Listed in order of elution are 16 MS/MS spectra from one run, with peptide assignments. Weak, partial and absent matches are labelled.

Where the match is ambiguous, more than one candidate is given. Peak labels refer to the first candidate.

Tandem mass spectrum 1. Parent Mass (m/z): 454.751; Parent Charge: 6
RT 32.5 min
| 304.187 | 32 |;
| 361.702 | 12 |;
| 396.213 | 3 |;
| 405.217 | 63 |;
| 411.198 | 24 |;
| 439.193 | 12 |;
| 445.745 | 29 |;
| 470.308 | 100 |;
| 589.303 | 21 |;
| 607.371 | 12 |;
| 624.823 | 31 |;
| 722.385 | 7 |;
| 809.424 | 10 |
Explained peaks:
b4: 470.31
b5 +H: 607.37
b5(2+): 304.19
b6 +D: 722.39
b6(2+): 361.70
Interpretation: ILSRHDGRVLAEMVQGSLPGLFTAR
ID confidence: low, 55%

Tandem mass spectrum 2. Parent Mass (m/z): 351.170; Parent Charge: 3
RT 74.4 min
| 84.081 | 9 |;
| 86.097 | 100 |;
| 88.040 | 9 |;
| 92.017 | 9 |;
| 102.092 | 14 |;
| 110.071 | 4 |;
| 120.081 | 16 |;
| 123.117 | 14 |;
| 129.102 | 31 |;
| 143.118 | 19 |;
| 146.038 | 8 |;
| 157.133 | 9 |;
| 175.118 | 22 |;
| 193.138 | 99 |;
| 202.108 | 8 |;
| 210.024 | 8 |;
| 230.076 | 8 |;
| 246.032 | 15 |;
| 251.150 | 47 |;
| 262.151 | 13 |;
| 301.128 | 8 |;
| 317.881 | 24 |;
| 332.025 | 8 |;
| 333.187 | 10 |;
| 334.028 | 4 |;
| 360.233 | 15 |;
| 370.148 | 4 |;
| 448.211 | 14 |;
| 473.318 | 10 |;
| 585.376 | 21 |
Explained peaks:
y1 +R: 175.12
y2 +S: 262.15
y3 +A: 333.19
y4 +D: 448.21
b2 +YH: 301.13
imm(D): 88.04
imm(H): 110.07
imm(F): 120.08
Interpretation: YHFGVDASR
ID confidence: very high, 99%
Modified residues: none
Taxon: Pseudomonas putida

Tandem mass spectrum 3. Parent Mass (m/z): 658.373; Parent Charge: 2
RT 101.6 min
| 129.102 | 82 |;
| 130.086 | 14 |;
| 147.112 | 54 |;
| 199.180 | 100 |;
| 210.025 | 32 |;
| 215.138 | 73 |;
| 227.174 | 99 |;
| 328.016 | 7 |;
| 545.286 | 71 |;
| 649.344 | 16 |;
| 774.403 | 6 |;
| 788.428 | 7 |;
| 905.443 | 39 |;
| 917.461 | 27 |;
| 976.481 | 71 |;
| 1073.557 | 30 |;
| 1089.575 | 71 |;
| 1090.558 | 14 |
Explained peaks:
y1 +K: 147.11
y7: 774.40
y8 +M: 905.44
y9 +A: 976.48
y10 +L: 1089.58
y10(2+): 545.29
b2 +LL: 227.17
y1-18: 129.10
y1-17: 130.09
a2: 199.18
Interpretation: LLLAMERPTSGK
ID confidence: high, 90%
Modified residues: none
Taxon: Pseudomonas putida

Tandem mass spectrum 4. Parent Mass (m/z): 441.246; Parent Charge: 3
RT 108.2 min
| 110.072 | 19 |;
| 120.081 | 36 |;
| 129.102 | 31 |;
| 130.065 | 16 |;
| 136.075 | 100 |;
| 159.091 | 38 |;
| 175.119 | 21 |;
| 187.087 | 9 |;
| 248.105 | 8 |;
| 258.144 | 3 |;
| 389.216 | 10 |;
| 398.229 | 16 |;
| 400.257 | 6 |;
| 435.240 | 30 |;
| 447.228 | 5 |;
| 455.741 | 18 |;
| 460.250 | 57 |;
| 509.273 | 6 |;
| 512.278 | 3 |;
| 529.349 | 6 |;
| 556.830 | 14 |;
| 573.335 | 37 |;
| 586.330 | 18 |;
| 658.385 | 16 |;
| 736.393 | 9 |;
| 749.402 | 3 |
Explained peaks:
y3 +NQK: 389.22
y4 +A: 460.25
y5 +L: 573.34
y6 +Y: 736.39
b4: 400.26
b5 +W: 586.33
b6 +Y: 749.40
y1-18: 129.10
y2-17: 258.14
prec-18(3+): 435.24
imm(Y): 136.08
imm(W): 159.09
Interpretation: KTVAWYLANQK
ID confidence: very high, 99%
Modified residues: none
Taxon: Pseudomonas putida

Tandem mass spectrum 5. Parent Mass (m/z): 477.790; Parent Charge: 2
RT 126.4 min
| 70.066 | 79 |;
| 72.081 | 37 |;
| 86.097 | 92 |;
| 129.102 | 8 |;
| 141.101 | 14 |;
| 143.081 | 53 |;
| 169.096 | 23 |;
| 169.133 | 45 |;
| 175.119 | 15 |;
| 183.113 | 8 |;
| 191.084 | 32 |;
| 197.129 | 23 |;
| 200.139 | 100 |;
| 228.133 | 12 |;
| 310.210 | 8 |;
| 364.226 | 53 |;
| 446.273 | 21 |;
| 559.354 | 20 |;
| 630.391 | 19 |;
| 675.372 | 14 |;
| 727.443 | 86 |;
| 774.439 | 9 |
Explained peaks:
y1 +R: 175.12
y4 +TIG: 446.27
y5 +I: 559.35
y6 +A: 630.39
y7 +P: 727.44
y7(2+): 364.23
b2 +NL: 228.13
a2: 200.14
PA-28 internal: 141.10
PA internal: 169.10
imm(P): 70.07
imm(L/I): 86.10
Interpretation: NLPAITIGR
ID confidence: very high, 99%
Modified residues: none
Taxon: Pseudomonas putida

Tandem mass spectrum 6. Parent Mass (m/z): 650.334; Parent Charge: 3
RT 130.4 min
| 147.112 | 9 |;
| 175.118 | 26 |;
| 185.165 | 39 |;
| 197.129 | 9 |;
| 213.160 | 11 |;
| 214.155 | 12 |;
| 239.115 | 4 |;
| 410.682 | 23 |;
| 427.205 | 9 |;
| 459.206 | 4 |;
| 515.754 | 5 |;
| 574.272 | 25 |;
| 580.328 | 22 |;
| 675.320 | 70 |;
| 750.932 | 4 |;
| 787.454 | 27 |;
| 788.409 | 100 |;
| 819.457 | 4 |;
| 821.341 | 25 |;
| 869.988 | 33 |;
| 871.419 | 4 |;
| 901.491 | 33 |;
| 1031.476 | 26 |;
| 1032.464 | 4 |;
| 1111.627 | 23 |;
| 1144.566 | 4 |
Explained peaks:
y1 +R: 175.12
y3 +HD: 427.21
y4 +F: 574.27
y5 +T: 675.32
y6 +I: 788.41
y7 +I: 901.49
y9 +PL: 1111.63
b7-17: 821.34
b7-18(2+): 410.68
b8-18(2+): 459.21
b9-17: 1031.48
b9-18(2+): 515.75
b10-17: 1144.57
a2: 214.16
Interpretation: QLQESHDPLIITFHDR
ID confidence: high, 90%
Modified residues: none
Taxon: Pseudomonas putida

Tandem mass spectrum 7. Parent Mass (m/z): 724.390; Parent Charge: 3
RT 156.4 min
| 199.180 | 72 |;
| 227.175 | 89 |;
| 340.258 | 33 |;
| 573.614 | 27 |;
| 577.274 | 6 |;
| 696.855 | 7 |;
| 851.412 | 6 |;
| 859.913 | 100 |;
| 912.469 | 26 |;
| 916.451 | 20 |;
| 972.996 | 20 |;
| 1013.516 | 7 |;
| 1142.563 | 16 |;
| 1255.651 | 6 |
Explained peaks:
y7: 912.47
y8 +T: 1013.52
y9 +E: 1142.56
y10 +L: 1255.65
y11(2+) +H: 696.86
y14(2+) +PND: 859.91
y15(2+) +L: 916.45
y16(2+) +I: 973.00
b2 +II: 227.18
b3 +I: 340.26
y14-17(2+): 851.41
a2: 199.18
PNDHL internal: 577.27
Interpretation: IIILPNDHLETPHFEVQR
ID confidence: high, 90%
Modified residues: none
Taxon: Pseudomonas putida

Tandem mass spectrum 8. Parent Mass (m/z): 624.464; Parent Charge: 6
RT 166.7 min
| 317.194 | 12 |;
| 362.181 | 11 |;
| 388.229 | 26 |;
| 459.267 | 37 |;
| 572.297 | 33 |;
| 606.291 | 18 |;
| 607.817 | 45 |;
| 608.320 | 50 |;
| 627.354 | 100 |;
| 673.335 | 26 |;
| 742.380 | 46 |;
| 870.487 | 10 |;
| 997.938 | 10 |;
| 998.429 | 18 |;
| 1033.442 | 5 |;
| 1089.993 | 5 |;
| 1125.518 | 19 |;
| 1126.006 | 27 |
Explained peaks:
y3 +AAR: 317.19
y4 +A: 388.23
y5 +A: 459.27
y7 +PA: 627.35
y8 +D: 742.38
y9 +K: 870.49
y12(2+) +AAM: 572.30
y13(2+) +A: 607.82
y14(2+) +M: 673.34
b20(2+): 1089.99
b21(2+) +A: 1125.52
y13(2+)+i: 608.32
Interpretation: ALAIDMYGDGKHTEHPQDAQAFMAAAMKDPAAAAAR
ID confidence: high, 90%
Modified residues: none
Taxon: Pseudomonas putida

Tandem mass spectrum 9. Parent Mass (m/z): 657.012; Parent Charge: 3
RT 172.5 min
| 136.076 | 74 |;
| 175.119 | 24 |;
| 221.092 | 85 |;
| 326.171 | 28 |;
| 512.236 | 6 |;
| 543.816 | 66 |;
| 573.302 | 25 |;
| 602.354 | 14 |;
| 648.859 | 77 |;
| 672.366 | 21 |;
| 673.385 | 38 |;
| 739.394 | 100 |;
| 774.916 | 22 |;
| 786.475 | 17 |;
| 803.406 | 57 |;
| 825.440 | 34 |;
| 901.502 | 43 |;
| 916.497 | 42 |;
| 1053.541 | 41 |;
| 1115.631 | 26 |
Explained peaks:
y1 +R: 175.12
y5: 573.30
y6 +V: 672.37
y7 +M: 803.41
y8 +L: 916.50
y13(2+): 739.39
y14(2+) +A: 774.92
y15(2+) +T: 825.44
b2 +YG: 221.09
b10: 1053.54
PID internal: 326.17
imm(Y): 136.08
Interpretation: YGVTAPIDVHLMVSPVDR
ID confidence: very high, 99%
Modified residues: none
Taxon: Pseudomonas putida

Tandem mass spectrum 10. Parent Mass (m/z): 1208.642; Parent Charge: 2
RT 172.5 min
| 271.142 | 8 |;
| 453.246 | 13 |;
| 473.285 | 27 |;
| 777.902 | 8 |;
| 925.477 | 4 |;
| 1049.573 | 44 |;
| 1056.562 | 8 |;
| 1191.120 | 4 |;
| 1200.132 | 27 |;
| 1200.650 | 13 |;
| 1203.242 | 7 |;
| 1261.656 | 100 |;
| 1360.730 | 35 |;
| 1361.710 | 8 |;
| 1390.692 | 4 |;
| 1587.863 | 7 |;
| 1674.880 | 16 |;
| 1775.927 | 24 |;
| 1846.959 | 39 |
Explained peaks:
y4: 473.29
y9: 1049.57
y11 +PD: 1261.66
y12 +V: 1360.73
y14 +NI: 1587.86
y15 +S: 1674.88
y16 +T: 1775.93
y17 +A: 1846.96
b3 +NGV: 271.14
b11: 1056.56
b5-18: 453.25
b10-18: 925.48
prec-17(2+): 1200.13
Interpretation: NGVSLVATSNIVPDGLYKDGLQR
ID confidence: high, 90%
Modified residues: none
Taxon: Pseudomonas putida

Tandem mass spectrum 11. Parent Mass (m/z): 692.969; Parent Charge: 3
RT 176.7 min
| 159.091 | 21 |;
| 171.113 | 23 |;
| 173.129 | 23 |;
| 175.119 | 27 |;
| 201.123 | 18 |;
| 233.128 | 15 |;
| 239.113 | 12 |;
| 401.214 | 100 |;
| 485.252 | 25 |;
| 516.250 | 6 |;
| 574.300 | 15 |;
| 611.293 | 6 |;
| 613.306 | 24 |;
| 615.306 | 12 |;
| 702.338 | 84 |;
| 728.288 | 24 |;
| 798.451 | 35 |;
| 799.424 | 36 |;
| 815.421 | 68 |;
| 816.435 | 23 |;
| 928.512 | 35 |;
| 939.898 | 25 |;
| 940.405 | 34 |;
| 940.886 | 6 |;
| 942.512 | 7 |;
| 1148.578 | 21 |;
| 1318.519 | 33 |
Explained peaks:
y1 +R: 175.12
y3 +FY: 485.25
y4 +Q: 613.31
y9: 1318.52
y10(2+) +H: 728.29
y13(2+) +YIF: 939.90
a2: 171.11
imm(W): 159.09
y13(2+)+i: 940.41
Interpretation: TPYIFHC(+57.02)EDDWQFYR
ID confidence: high, 90%
Modified residues: carbamidomethylation on C7
Taxon: Pseudomonas putida

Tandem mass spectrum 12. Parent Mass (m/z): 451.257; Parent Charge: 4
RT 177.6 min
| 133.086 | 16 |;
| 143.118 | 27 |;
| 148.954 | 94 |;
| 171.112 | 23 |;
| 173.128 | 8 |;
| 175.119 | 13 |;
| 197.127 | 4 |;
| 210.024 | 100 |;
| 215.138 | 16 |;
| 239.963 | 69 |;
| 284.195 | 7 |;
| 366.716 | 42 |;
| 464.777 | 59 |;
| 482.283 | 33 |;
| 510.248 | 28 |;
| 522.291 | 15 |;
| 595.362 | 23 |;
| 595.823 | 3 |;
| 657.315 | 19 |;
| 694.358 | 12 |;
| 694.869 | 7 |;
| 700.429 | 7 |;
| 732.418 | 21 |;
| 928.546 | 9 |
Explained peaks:
y1 +R: 175.12
y4 +GHL: 482.28
y5 +I: 595.36
y6 +H: 732.42
y6(2+): 366.72
y8 +PV: 928.55
y8(2+): 464.78
y9(2+) +D: 522.29
y10(2+) +F: 595.82
b2 +IG: 171.11
b3 +I: 284.20
y13-18(2+): 694.36
a2: 143.12
PV internal: 197.13
Interpretation: IGILGGTFDPVHIGHLR
ID confidence: very high, 99%
Modified residues: none
Taxon: Pseudomonas putida

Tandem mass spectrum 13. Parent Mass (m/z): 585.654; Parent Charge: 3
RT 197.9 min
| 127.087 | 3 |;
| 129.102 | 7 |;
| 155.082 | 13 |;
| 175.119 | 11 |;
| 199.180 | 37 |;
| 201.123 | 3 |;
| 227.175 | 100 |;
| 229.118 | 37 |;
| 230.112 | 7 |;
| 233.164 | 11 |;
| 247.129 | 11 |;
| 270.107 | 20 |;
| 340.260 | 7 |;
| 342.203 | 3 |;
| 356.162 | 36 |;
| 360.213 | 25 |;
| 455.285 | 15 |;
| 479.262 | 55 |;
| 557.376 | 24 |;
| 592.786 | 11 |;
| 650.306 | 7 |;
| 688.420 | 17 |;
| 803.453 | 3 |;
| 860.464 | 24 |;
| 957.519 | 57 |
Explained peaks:
y1 +R: 175.12
y5: 557.38
y6 +M: 688.42
y7 +D: 803.45
y8 +G: 860.46
y9 +P: 957.52
y9(2+): 479.26
PGD internal: 270.11
Interpretation: EALNGLTVPGDMGLIVR
ID confidence: high, 90%
Modified residues: none
Taxon: Pseudomonas putida

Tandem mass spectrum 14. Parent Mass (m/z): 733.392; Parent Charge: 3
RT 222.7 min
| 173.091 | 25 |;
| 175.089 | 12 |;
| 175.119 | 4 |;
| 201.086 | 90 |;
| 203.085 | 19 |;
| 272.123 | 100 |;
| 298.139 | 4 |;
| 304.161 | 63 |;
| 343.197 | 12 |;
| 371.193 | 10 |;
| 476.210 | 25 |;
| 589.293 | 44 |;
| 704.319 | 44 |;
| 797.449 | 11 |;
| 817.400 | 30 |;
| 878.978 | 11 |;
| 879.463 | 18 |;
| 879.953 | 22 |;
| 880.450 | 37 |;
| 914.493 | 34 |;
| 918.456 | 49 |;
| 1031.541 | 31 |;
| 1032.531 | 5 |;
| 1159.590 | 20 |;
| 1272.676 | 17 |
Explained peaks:
y1 +R: 175.12
y2 +E: 304.16
y4 +GD: 476.21
y5 +I: 589.29
y6 +D: 704.32
y7 +L: 817.40
y8 +T: 918.46
y9 +L: 1031.54
y10 +Q: 1159.59
y11 +L: 1272.68
y16(2+): 878.98
y17(2+) +A: 914.49
b2 +AE: 201.09
b3 +A: 272.12
b4 +V: 371.19
a2: 173.09
a4: 343.20
Interpretation: AEAVAGADKLLQLTLDIGDER
ID confidence: very high, 99%
Modified residues: none
Taxon: Pseudomonas putida

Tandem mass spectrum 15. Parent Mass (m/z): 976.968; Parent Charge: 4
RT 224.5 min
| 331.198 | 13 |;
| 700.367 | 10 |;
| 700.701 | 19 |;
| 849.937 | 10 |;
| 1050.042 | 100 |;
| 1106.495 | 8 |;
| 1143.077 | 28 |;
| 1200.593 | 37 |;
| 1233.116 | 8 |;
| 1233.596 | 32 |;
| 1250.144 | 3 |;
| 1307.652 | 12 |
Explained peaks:
y14(2+): 849.94
y18(2+): 1050.04
y18(3+): 700.37
y20(2+) +GE: 1143.08
y21(2+) +D: 1200.59
b10: 1106.50
y18(3+)+i: 700.70
Interpretation: ALFDTAC(+57.02)QQAWNVDGEPGFVYTLDWADRPVVHAR
ID confidence: low, 60%

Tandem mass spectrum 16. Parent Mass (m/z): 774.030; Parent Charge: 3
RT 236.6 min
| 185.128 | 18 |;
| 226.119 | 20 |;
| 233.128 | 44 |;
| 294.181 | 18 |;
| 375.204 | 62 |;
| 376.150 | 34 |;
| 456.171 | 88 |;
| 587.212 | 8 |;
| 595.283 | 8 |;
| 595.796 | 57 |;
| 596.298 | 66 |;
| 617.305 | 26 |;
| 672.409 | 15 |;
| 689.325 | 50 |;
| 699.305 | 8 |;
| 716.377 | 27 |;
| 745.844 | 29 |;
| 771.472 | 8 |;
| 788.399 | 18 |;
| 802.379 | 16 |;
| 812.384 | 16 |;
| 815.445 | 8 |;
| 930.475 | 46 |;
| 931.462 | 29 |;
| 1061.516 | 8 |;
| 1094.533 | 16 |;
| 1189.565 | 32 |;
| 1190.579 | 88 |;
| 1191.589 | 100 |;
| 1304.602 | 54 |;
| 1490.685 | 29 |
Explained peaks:
y2 +FK: 294.18
y5 +HEE: 689.33
y6 +V: 788.40
y8 +C(+57.02)I: 1061.52
y10 +GA: 1189.57
y10(2+): 595.28
y11 +D: 1304.60
y12 +W: 1490.69
y12(2+): 745.84
y13(2+) +L: 802.38
b5-17: 456.17
b6-17: 587.21
b7-18: 699.31
b8-18: 812.38
Interpretation: QTGADMLLWDGAC(+57.02)IVHEEFK
ID confidence: high, 90%
Modified residues: carbamidomethylation on C13
Taxon: Pseudomonas putida

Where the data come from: The sample was prepared from Pseudomonas putida KT2440. Protease used: trypsin. Instrument = LTQ Orbitrap XL.